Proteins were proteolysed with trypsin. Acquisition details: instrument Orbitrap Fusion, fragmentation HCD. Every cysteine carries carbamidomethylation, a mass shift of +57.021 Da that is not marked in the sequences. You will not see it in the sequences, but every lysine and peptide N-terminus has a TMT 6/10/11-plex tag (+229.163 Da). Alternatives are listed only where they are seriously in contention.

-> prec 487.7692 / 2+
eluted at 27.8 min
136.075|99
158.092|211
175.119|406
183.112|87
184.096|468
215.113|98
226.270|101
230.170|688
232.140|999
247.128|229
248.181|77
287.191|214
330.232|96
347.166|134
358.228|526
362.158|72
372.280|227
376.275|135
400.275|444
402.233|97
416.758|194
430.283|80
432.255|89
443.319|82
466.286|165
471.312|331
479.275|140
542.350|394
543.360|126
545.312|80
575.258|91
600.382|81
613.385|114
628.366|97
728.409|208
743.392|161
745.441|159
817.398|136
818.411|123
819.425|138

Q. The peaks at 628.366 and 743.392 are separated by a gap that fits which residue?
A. The match is aspartate (D): gap 115.026, residue mass 115.027.

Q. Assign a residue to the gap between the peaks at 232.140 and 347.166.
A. The gap comes to 115.026. The residue that fits is aspartate (D), residue mass 115.027.

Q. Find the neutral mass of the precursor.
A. The calculation (m/z − 1.00728) × 2 returns 973.524 Da.

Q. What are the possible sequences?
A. GLPMDGR (0.98)

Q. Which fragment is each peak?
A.
- 158.092: y1-NH3+
- 175.119: y1+
- 215.113: y2-NH3+
- 230.170: cleaved tag
- 232.140: y2+
- 287.191: b1+
- 347.166: y3+
- 372.280: a2+
- 400.275: b2+
- 575.258: y5+
- 628.366: b4+
- 743.392: b5+

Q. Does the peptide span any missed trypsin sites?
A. Missed sites: 0.

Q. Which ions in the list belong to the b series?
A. b1, b2, b4 and b5.

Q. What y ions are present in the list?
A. y1, y2, y3 and y5.